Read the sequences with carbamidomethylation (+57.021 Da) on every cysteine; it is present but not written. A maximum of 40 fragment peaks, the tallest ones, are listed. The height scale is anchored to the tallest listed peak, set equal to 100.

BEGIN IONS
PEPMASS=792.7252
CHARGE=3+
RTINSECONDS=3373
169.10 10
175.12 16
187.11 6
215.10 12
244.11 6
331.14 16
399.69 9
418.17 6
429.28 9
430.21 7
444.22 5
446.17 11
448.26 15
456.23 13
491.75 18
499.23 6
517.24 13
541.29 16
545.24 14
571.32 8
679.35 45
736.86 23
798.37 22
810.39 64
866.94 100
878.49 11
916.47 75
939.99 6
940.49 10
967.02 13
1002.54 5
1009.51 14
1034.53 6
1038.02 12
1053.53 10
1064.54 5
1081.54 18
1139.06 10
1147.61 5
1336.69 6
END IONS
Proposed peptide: VDSGWVLFDFEGEPARPVAER
How sure: 0.99
Molecular formula: C108H158N28O33 | Monoisotopic mass: 2375.1546 Da | Protein: Maltokinase (FRAAL5901, Q0RDE3) | Protein's organism: Frankia alni | Measured neutral mass: 2375.154 Da | Order taken from the database: F10-E11, G12-E13, P14-R16, P17-E20
Assigned peaks: {"y15^2": 866.94, "y16^2": 916.47, "y14^2": 810.39, "y12^2": 679.35, "y13^2": 736.86, "y19^2": 1081.54, "y1": 175.12, "internal SGW": 331.14, "y10^2": 541.29, "y8^2": 448.26, "b5": 545.24, "y17^2": 1009.51, "a5": 517.24, "y18^2": 1038.02, "b2": 215.10, "internal DSGW": 446.17, "y8-NH3": 878.49, "y20^2": 1139.06, "internal PA": 169.10, "y5": 571.32, "internal SGWV": 430.21, "a2": 187.11, "internal GW": 244.11, "y10-NH3": 1064.54}

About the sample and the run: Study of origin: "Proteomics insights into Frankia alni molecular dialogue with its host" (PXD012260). Organism of origin: Frankia alni ACN14a. The sample: strain: ACN14a. The proteins had been digested by trypsin. Note that the instrument was Q Exactive.